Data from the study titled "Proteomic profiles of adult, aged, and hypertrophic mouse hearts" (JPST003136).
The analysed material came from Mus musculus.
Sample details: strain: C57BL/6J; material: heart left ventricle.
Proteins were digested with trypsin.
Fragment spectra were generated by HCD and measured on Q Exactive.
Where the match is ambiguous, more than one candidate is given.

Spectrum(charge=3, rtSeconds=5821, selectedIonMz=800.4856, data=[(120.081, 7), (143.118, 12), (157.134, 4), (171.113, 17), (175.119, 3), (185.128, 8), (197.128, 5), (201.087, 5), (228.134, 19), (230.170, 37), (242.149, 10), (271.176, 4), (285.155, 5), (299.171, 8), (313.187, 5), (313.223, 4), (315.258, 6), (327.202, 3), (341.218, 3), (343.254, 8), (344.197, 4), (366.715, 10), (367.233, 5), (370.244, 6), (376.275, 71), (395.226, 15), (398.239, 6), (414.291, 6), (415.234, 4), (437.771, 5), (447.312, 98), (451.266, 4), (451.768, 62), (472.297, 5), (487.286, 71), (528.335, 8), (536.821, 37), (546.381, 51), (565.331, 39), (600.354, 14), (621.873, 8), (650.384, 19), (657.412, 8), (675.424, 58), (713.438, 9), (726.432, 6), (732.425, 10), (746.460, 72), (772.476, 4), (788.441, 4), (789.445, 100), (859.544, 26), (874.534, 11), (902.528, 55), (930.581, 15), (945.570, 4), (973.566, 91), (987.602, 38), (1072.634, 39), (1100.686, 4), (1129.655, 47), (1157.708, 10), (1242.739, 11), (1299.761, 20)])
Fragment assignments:
* 376.275 = y1+
* 447.312 = y2+
* 546.381 = y3+
* 675.424 = y4+
* 746.460 = y5+
* 859.544 = y6+
* 930.581 = y7+
* 987.602 = y8+
* 1100.686 = y9+
* 1157.708 = y10+
* 343.254 = b1+
* 414.291 = b2+
* 528.335 = b3+
* 732.425 = b5+
* 789.445 = b6+
* 902.528 = b7+
* 973.566 = b8+
* 1072.634 = b9+
* 1129.655 = b10+
* 1242.739 = b11+
* 1299.761 = b12+
* 657.412 = y4-H2O+
* 315.258 = a1+
* 874.534 = a7+
* 945.570 = a8+
* 143.118 = internal GL-CO
* 157.134 = internal LA-CO
* 171.113 = internal GL
* 185.128 = internal LA
* 201.087 = internal AE
* 228.134 = internal GGL
* 242.149 = internal GLA
* 299.171 = internal GGLA
* 313.187 = internal GALA
* 327.202 = internal VGLG
* 341.218 = internal GLAV
* 120.081 = immonium F
* 230.170 = whole tag
Candidates:
* [TMT6plex]-LANFGGLAVGLGIGALAEVAK[TMT6plex], probability 0.99
Formula: C105[13C]8H189N25[15N]2O29
Monoisotopic mass: 2398.4354 Da
Bonds covered: 19 of 20
Organism: Mus musculus
Precursor neutral mass: 2398.435 Da
Order taken from the database: F4-G5